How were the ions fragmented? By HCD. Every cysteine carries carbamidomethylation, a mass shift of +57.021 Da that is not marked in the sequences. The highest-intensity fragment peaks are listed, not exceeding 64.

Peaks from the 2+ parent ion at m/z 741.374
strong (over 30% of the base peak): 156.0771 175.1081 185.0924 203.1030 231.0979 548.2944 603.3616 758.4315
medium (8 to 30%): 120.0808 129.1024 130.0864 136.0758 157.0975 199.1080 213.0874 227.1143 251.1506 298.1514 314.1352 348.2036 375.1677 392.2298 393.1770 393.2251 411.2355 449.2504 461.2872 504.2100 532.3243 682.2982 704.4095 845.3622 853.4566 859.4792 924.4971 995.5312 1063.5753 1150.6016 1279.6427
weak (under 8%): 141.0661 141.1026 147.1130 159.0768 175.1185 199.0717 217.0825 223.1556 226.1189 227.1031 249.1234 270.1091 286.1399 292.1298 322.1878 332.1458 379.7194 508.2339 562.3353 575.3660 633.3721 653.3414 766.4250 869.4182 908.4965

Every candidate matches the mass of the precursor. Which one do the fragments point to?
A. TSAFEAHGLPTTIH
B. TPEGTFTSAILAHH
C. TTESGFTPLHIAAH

Candidate C. For the b and y ions, the match counts are 1 for A, 2 for B and 13 for C.

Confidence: confident
Fragment annotation: y1 (156.0771); y2 (227.1143); y3 (298.1514); y4 (411.2355); y5 (548.2944); y7 (758.4315); y7++ (379.7194); y8 (859.4792); y10 (1063.5753); y11 (1150.6016); y12 (1279.6427); b2 (203.1030); b3 (332.1458); y4-H2O (393.2251); b2-H2O (185.0924); b3-H2O (314.1352); a2 (175.1081); internal ES-H2O (199.0717); internal TP (199.1080); internal TE-H2O (213.0874); internal ES (217.0825); internal LH-CO (223.1556); internal TE (231.0979); internal FT (249.1234); internal LH (251.1506); internal SGF (292.1298); internal HIA (322.1878); internal PLH (348.2036); internal SGFT (393.1770); internal TPLH (449.2504); internal PLHI (461.2872); internal PLHIA (532.3243); internal PLHIAA (603.3616); imm F (120.0808)